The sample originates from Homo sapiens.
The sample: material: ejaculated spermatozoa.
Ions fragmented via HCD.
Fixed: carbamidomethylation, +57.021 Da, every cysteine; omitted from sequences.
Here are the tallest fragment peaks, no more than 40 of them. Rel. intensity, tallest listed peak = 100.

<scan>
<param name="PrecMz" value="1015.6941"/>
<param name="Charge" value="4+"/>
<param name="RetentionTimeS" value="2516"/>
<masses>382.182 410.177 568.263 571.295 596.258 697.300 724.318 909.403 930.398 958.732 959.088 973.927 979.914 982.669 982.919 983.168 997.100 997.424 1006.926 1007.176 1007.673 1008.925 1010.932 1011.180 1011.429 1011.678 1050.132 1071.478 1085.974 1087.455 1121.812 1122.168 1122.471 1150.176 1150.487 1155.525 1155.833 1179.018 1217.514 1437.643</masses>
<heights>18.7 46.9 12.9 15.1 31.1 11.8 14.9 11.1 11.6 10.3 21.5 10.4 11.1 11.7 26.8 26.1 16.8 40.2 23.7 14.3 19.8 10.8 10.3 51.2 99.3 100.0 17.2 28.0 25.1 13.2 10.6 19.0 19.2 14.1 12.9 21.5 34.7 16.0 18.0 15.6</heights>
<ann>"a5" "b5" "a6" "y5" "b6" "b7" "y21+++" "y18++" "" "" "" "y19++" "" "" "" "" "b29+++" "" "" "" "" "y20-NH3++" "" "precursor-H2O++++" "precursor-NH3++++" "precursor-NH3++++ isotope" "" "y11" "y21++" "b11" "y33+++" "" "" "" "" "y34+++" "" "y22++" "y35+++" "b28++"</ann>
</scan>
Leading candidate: GSAGHWTSESSVSGSTGQWHSESGSFRPDSPGSGN(+0.98)ARPNN, probability 0.75; else GSAGHWTSESSVSGSTGQWHSESGSFRPDSPGSGNARPNN(+0.98), probability 0.10; else GSAGHWTSESSVSGSTGQWHSESGSFRPDSPGSGNARPN(+0.98)N, probability 0.05
The fragments leave the site open.
From protein: Fibrinogen alpha chain (FGA, P02671)
Position in protein: 368-407
Taxon: Homo sapiens
Precursor neutral mass: 4058.747 Da